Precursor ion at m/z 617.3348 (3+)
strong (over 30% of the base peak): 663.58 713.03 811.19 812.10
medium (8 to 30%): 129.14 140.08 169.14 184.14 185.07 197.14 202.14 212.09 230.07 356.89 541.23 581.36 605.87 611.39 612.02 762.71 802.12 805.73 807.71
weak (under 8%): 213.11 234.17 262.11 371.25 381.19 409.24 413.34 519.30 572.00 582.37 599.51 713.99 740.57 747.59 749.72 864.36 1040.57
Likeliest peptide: QTPVVPFRESQPLHSK
Assignment confidence: almost certain
Lower-ranked matches: -
Elemental formula: C83H132N24O24 | Monoisotopic mass: 1848.9846 Da | Mass error: -1.1 ppm | Explained intensity: 59% | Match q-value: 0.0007 | Order not fixed by the main ion series: Q1-T2, P6-Q11, P12-L13, S15-K16
Identified fragments: 129.14 y1-H2O, 202.14 a2, 212.09 b2-H2O, 230.07 b2, 234.17 y2, 371.25 y3, 409.24 b4-NH3, 541.23 y9^2 or y14^3, 581.36 y5, 605.87 y10-H2O^2, 611.39 precursor-H2O^3, 663.58 y11^2, 713.03 y12^2, 740.57 b13^2, 762.71 y13^2, 802.12 y14-H2O^2, 811.19 y14^2

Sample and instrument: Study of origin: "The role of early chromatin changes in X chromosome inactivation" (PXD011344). The specimen is from Mus musculus. Sample conditions: strain: TX1072 female embryonic stem cell line or derived clone; material: embryonic stem cell nuclear extract; extract: anti-FLAG immunoprecipitation, on-bead digest. Proteins were cut into peptides with trypsin. Mass spectrometer: Orbitrap Fusion. Fragmentation method: HCD. Fragment masses are of low resolution, good to about 0.5 m/z.